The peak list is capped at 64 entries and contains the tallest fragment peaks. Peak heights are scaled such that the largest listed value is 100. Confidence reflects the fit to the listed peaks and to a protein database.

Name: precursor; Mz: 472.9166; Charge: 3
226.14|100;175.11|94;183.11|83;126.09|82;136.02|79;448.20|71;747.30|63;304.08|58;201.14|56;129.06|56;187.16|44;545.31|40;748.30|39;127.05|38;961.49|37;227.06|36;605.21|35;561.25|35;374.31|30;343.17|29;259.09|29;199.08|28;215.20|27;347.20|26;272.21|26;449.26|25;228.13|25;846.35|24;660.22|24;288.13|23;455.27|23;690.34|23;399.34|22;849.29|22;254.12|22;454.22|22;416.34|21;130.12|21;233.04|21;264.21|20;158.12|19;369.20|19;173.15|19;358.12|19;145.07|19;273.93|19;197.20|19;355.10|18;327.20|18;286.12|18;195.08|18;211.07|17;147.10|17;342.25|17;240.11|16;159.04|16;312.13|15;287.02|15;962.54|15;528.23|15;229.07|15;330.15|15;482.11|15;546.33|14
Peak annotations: 158.12 is y1-NH3, 175.11 is y1, 201.14 is a2, 211.07 is b2-H2O, 286.12 is b3, 288.13 is y2, 374.31 is y6++, 399.34 is y3-NH3, 416.34 is y3, 545.31 is y4, 546.33 is y4 M+1, 660.22 is y5, 747.30 is y6, 748.30 is y6 M+1, 846.35 is y7, 961.49 is y8, 962.54 is y8 M+1
Call: EVGK[+42.0106]DVSDEKLR
Chance of being right: 0.90
Lower-ranked matches: [+42.0106]-EVGKDVSDEKLR, 0.10
The doubt is over which residue is modified.
Modified residues: acetylation on K4
Calculated mass: 1415.7256 Da
Precursor error: +1.7 ppm
Bonds covered: 9 of 11
Species: Mus musculus
Residues the ladder does not order: E1-G3

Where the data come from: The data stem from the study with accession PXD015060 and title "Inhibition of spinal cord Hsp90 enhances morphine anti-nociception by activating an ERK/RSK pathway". The sample under study is from Mus musculus. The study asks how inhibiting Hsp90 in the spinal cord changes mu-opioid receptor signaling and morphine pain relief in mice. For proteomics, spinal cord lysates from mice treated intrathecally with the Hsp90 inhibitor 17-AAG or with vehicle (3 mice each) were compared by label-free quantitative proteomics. The sample: material: spinal cord lysate; extract: SDS-PAGE gel slice, in-gel trypsin digest. Instrument = Orbitrap Fusion Lumos. Fragment m/z values are accurate only to about 0.5.